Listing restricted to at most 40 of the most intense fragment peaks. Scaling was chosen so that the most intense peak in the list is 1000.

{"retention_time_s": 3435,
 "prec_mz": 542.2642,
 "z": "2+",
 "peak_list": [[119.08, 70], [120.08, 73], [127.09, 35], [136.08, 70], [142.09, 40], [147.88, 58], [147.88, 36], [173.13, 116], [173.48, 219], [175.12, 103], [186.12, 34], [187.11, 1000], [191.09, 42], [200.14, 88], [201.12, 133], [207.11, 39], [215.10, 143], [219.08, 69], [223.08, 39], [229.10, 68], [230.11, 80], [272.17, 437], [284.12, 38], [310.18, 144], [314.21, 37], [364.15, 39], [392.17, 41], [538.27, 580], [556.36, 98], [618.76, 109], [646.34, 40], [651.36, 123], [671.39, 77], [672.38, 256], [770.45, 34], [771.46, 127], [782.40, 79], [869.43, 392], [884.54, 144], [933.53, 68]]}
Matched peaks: [(136.08, "imm. Y"), (187.11, "a2"), (191.09, "internal SM-CO"), (215.10, "b2"), (219.08, "internal SM"), (229.10, "internal PM"), (284.12, "b3-H2O"), (310.18, "y2"), (392.17, "internal PMY"), (538.27, "y4"), (651.36, "y5"), (782.40, "y6"), (869.43, "y7")]
Peptide: DVSMLPMYK
Probability correct: 0.99
Modified residues: none
Formula: C48H78N10O14S2
Theoretical neutral mass: 1082.5140 Da
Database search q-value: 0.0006
Taxon: Nitratidesulfovibrio vulgaris
Neutral mass: 1082.514 Da
Order not shown by the fragments: D1-V2, P6-M7, Y8-K9
Likely interfering peptide: TVLVGVGNLGR [z=2] - y1 175.12, b2 201.12, b3 314.21, y7 672.38, y8 771.46, y9 884.54

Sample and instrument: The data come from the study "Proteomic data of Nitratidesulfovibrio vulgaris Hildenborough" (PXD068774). Species sampled: Nitratidesulfovibrio vulgaris str. Hildenborough. Proteins were digested with trypsin. The peptide ions were fragmented by HCD; the mass spectrometer was Orbitrap Fusion.